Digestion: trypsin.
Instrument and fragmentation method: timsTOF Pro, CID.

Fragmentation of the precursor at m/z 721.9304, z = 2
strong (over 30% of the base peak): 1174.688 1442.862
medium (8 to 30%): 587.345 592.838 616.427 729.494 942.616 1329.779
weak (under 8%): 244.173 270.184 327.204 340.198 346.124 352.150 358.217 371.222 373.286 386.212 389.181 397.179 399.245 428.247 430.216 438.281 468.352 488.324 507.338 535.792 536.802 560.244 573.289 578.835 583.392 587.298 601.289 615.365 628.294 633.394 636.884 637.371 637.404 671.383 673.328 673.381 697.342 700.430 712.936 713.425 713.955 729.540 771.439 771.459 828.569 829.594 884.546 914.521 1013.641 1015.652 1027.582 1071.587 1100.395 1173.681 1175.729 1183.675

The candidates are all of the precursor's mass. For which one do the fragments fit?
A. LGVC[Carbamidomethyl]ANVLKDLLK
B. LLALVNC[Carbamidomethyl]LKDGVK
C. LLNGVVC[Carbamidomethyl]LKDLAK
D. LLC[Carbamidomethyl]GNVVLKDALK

A
Matching the b and y ions to the spectrum gives 11 for A, 1 for B, 1 for C and 1 for D.

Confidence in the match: high
Peak annotations: 270.184 b3+; 327.204 int(NVL); 346.124 int(C[Carbamidomethyl]AN); 373.286 y3+; 430.216 b4+; 488.324 y4+; 535.792 b10++; 578.835 y10-NH3++; 587.345 y10++; 636.884 y11++; 697.342 b7-NH3+; 712.936 parent-H2O++; 713.425 parent-NH3++; 729.494 y6+; 828.569 y7+; 942.616 y8+; 1013.641 y9+; 1173.681 y10+; 1183.675 b11+; 1329.779 y12+; 1442.862 parent+